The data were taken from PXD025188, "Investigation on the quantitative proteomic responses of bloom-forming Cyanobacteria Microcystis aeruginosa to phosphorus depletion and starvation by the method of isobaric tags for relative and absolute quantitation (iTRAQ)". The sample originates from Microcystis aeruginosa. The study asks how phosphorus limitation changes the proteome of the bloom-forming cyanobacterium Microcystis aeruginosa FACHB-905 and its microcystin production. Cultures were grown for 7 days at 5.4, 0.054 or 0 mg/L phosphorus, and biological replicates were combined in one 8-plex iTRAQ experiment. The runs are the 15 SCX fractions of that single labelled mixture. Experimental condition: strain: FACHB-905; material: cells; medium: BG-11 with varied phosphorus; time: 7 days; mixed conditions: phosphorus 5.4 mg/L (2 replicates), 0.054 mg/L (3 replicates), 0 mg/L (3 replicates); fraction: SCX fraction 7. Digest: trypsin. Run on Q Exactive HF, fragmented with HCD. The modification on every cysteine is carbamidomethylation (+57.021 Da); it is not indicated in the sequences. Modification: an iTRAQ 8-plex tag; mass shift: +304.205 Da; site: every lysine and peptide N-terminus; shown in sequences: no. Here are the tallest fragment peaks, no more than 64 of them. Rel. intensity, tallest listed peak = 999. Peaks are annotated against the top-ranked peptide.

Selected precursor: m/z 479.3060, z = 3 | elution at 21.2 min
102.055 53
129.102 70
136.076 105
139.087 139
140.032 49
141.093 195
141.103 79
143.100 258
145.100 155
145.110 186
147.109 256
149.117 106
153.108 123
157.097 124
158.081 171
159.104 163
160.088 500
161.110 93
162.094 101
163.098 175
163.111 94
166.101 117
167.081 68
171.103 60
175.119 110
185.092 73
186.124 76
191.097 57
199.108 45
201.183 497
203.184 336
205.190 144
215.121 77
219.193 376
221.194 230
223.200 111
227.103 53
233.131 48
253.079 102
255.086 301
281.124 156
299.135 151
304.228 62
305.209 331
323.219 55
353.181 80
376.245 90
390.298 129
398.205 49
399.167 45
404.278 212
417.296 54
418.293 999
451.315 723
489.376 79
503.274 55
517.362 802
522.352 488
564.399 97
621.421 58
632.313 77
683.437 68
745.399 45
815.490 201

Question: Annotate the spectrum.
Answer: {"y1 +K": 451.315, "y2 +A": 522.352, "y3 +V": 621.421, "b1 +I": 418.293, "b2 +V": 517.362, "b5 +PSN": 815.490, "b4-H2O": 683.437, "a1": 390.298, "int PSN-H2O": 281.124, "int PSN": 299.135, "intact tag": 305.209}

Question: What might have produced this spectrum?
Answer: IVPSNVAK
Est. probability: 98%

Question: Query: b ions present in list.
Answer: b1, b2 and b5.

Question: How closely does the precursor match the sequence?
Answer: The calculated m/z comes out at 479.3079, for an error of -4.0 ppm.

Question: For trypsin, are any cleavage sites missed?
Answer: No missed sites.